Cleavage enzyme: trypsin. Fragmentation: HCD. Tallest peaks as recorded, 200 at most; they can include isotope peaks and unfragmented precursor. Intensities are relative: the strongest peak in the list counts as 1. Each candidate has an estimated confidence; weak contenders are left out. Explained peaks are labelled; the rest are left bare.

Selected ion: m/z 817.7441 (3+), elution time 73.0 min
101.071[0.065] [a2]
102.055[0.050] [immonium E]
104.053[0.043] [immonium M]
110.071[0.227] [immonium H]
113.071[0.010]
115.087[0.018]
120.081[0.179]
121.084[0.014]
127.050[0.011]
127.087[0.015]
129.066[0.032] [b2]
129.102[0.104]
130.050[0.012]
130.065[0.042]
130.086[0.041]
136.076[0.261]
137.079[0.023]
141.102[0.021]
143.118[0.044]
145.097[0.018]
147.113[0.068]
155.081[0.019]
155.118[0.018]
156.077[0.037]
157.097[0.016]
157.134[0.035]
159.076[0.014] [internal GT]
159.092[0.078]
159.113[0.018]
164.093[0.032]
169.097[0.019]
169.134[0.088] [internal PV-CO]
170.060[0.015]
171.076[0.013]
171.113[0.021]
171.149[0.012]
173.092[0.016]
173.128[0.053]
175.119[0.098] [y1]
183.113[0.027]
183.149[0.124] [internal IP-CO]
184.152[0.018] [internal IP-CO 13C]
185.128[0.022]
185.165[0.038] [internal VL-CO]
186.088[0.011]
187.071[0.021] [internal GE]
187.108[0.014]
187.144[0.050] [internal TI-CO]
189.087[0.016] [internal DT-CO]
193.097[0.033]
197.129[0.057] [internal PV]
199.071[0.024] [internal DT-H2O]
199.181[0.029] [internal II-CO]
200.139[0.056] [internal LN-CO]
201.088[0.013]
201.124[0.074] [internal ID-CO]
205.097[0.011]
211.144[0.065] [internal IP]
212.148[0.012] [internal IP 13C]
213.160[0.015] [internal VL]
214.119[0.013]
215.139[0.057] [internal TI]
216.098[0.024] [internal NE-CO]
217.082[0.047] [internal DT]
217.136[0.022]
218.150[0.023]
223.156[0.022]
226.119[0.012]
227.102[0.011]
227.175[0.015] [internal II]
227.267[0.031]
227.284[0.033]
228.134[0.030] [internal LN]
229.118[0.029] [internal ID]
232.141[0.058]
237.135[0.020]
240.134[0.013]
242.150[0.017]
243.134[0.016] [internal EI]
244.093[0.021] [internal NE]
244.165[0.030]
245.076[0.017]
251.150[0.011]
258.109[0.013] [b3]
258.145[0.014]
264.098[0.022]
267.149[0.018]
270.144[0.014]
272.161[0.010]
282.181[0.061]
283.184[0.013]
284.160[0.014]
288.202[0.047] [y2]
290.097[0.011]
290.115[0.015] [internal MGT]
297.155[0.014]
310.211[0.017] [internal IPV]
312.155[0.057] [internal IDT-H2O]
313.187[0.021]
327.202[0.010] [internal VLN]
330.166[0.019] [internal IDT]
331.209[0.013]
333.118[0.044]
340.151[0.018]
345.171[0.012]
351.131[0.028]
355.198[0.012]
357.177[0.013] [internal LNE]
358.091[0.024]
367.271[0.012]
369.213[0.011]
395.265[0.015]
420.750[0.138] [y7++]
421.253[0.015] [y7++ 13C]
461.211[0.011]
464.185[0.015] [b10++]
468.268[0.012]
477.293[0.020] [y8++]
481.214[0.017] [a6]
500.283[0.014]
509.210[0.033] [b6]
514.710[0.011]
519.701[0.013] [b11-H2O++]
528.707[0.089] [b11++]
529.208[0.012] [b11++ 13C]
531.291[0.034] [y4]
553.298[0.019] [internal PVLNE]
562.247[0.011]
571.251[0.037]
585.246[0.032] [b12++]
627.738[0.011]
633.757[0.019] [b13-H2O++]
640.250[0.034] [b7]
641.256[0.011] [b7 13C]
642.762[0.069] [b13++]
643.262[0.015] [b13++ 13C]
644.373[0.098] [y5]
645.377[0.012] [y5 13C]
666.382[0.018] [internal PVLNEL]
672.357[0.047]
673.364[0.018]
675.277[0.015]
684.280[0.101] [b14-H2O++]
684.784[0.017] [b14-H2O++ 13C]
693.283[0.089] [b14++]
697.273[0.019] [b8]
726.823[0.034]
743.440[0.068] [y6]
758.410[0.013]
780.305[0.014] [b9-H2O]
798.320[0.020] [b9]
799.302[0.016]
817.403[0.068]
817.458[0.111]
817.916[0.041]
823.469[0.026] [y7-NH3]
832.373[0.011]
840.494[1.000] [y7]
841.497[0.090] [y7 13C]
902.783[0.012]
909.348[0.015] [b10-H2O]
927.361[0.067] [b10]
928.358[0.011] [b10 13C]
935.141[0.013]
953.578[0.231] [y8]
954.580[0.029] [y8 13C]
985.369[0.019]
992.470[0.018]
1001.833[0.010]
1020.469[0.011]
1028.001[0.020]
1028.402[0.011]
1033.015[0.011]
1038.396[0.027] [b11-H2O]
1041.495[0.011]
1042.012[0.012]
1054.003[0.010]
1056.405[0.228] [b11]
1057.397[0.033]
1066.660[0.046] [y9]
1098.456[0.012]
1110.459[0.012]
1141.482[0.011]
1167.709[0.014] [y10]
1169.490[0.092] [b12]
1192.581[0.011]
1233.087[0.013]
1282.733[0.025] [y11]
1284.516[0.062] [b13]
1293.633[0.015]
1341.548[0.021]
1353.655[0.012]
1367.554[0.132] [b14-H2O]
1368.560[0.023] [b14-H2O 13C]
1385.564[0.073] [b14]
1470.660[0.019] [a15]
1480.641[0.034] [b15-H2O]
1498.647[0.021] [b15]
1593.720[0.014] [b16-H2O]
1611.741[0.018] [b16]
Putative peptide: AGEGGHMGTEEIDTIIPVLNELR
Match confidence: 99%
Next best: none found
Modified residues: none
Theoretical neutral mass: 2450.2111 Da
Backbone bonds with an ion: 18 of 22
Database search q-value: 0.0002
Observed mass: 2450.210 Da
Order not shown by the fragments: A1-G2, G4-H6, N20-E21